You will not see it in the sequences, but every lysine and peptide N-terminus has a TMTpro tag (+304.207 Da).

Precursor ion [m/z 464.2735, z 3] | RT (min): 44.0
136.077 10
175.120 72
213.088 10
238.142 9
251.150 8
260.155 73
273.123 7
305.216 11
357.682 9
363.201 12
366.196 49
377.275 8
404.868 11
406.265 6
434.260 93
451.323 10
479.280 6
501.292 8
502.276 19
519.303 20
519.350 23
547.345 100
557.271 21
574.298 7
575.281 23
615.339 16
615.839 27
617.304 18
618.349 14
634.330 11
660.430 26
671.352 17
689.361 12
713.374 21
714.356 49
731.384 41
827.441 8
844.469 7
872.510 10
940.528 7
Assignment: ELLPDTSRR
Reliability: 99%
Precursor mass error: +6.2 ppm | Explained intensity: 80% | Cleavages seen: 6 of 8
Peak annotations: 175.120 (y1), 519.303 (y4), 260.155 (y4²⁺), 634.330 (y5), 731.384 (y6), 366.196 (y6²⁺), 844.469 (y7), 479.280 (y8²⁺), 434.260 (b1), 547.345 (b2), 660.430 (b3), 872.510 (b5), 501.292 (y4-H2O), 502.276 (y4-NH3), 251.150 (y4-H2O²⁺), 617.304 (y5-NH3), 713.374 (y6-H2O), 714.356 (y6-NH3), 357.682 (y6-NH3²⁺), 827.441 (y7-NH3), 940.528 (y8-NH3), 406.265 (a1), 519.350 (a2), 213.088 (int PD), 557.271 (int PDTSR), 305.216 (tag ion)

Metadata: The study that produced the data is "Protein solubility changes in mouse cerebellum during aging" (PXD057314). Organism of origin: Mus musculus. Conditions of this sample: run type: fraction series; material: cerebellum; fraction: 64. Proteins were subjected to digestion with trypsin. How were the spectra acquired? On Orbitrap Exploris 480, using HCD.